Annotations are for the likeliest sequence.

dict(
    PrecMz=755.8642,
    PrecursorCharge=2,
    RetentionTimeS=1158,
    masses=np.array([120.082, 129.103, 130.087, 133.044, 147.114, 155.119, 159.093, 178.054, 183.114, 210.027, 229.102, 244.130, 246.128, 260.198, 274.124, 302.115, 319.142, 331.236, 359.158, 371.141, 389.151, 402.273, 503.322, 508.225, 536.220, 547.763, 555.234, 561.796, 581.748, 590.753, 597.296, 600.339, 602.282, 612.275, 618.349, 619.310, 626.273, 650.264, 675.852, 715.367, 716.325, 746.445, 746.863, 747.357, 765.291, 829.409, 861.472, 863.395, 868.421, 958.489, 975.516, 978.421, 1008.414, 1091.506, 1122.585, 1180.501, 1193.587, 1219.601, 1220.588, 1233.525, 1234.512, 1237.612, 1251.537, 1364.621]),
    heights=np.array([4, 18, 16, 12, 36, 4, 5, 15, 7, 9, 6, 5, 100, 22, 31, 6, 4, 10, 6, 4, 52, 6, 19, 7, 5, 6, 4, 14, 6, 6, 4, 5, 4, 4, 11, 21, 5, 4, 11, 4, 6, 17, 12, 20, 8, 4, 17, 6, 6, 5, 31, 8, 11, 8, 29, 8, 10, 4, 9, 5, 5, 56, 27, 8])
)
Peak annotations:
y1	147.114
y2	260.198
y3	331.236
y4	402.273
y5	503.322
y6	618.349
y7	746.445
y8	861.472
y9	975.516
y10	1122.585
y10++	561.796
y11	1237.612
y11++	619.310
y12++	675.852
b2	274.124
b3	389.151
b4	536.220
b5	650.264
b6	765.291
b8	1008.414
b9++	555.234
b10	1180.501
b10++	590.753
b11	1251.537
b11++	626.273
b12	1364.621
y1-H2O	129.103
y1-NH3	130.087
y6-H2O	600.339
y9-NH3	958.489
y11-H2O	1219.601
y11-NH3	1220.588
b3-H2O	371.141
b10-H2O++	581.748
b11-H2O	1233.525
b11-NH3	1234.512
a1	133.044
a2	246.128
a4	508.225
parent-H2O++	746.863
parent-NH3++	747.357
internal DK	244.130
internal DKD	359.158
imm. F	120.082
Candidate: C(+57.02)LDFNDKDTAAIK
Match confidence: 99%
Elemental formula: C64H103N17O23S | Calculated monoisotopic mass: 1509.7133 Da | Precursor mass error: +0.3 ppm | Explained intensity: 85% | Bonds covered: 12 of 12 | From protein: Globin-sensor domain-containing protein (KsCSTR_03340, Q1PXZ5) | Protein positions: 59-71 | Taxon: Kuenenia stuttgartiensis | Observed mass: 1509.714 Da

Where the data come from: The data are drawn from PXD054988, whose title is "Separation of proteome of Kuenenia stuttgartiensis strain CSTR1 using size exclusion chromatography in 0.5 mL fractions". The sample was taken from Candidatus Kuenenia stuttgartensis. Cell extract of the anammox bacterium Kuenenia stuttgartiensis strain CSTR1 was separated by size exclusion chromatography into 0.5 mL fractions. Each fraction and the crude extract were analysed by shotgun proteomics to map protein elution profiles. Experimental condition: run type: fraction series; strain: CSTR1; material: cell extract; extract: size exclusion fraction F17 (0.5 mL); fraction: F17. The protease used was trypsin. Recorded with HCD fragmentation (instrument: Orbitrap Fusion).